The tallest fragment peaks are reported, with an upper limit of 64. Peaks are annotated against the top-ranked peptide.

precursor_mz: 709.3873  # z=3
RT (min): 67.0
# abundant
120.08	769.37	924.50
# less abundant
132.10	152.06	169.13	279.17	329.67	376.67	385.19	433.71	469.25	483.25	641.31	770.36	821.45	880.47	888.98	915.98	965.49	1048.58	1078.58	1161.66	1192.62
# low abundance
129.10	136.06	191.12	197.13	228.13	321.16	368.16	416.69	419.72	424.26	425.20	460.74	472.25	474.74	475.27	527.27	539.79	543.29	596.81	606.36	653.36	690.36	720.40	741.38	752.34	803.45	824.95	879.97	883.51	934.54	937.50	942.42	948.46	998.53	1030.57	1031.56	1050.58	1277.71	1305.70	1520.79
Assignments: 120.08 [F immonium]; 132.10 [y1]; 169.13 [int. PV-28]; 197.13 [int. PV]; 228.13 [int. LN]; 279.17 [y2]; 321.16 [b6^2]; 376.67 [b7-17^2]; 385.19 [b7^2]; 424.26 [int. PVLN]; 425.20 [b8-17^2]; 433.71 [b8^2]; 472.25 [int. TNKQ]; 474.74 [b9-17^2]; 475.27 [int. KQAF]; 483.25 [b9^2]; 527.27 [b5]; 539.79 [b10^2]; 596.81 [b11^2]; 606.36 [y5]; 641.31 [b6]; 653.36 [b12^2]; 720.40 [y6]; 741.38 [a7]; 752.34 [b7-17]; 769.37 [b7]; 803.45 [y7-18]; 821.45 [y7]; 824.95 [b15^2]; 879.97 [b16-18^2]; 880.47 [b16-17^2]; 888.98 [b16^2]; 915.98 [b17-17^2]; 924.50 [b17^2]; 934.54 [y8]; 937.50 [a9]; 948.46 [b9-17]; 965.49 [b9]; 1030.57 [y9-18]; 1048.58 [y9]; 1050.58 [a10]; 1078.58 [b10]; 1161.66 [y10]; 1192.62 [b11]; 1277.71 [a12]; 1305.70 [b12]; 1520.79 [b14]
Sequence: ANRGQNQPVLNITNKQAFI
Assignment confidence: 99%
Mods: none
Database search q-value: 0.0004
Protein's organism: Homo sapiens

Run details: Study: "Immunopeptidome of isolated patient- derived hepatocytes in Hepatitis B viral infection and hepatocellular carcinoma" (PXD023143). Species of origin: Homo sapiens. The peptides were not produced by a protease digestion step. Fragmentation: HCD; instrument: Orbitrap Fusion Lumos.